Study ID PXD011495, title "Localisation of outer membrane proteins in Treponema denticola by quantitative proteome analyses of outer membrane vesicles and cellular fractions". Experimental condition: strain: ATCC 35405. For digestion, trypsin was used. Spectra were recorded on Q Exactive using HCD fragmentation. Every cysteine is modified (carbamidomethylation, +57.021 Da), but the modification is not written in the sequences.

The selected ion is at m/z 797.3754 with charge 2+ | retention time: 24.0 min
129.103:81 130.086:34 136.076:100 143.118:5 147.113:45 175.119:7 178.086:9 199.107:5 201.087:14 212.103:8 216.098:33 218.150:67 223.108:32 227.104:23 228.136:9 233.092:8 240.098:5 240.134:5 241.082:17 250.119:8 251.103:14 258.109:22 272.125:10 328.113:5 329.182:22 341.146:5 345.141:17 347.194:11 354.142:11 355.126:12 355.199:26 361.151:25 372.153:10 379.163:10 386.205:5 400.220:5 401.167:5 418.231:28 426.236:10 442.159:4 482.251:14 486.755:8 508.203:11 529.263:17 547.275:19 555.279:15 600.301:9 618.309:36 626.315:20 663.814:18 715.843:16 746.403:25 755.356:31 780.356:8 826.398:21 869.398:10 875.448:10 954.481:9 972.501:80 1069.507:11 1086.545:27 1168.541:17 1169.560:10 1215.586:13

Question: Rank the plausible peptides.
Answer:
1. YSQENPEKAEAEAK, confident, 99%

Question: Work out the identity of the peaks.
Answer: 147.11 -> y1, 218.15 -> y2, 347.19 -> y3, 418.23 -> y4, 547.28 -> y5, 618.31 -> y6, 746.40 -> y7, 875.45 -> y8, 972.50 -> y9, 486.76 -> y9(2+), 1086.55 -> y10, 1215.59 -> y11, 715.84 -> y13(2+), 251.10 -> b2, 379.16 -> b3, 508.20 -> b4, 129.10 -> y1-H2O, 130.09 -> y1-NH3, 329.18 -> y3-H2O, 400.22 -> y4-H2O, 529.26 -> y5-H2O, 600.30 -> y6-H2O, 663.81 -> y12-NH3(2+), 233.09 -> b2-H2O, 361.15 -> b3-H2O, 223.11 -> a2, 199.11 -> int. PE-CO, 201.09 -> int. AE, 212.10 -> int. NP, 216.10 -> int. SQ, 227.10 -> int. PE, 240.10 -> int. QE-H2O, 258.11 -> int. QE, 272.13 -> int. AEA, 341.15 -> int. ENP, 345.14 -> int. SQE, 354.14 -> int. QEN-H2O, 355.20 -> int. PEK, 372.15 -> int. QEN, 401.17 -> int. AEAE, 426.24 -> int. PEKA, 555.28 -> int. PEKAE, 626.32 -> int. PEKAEA, 136.08 -> imm Y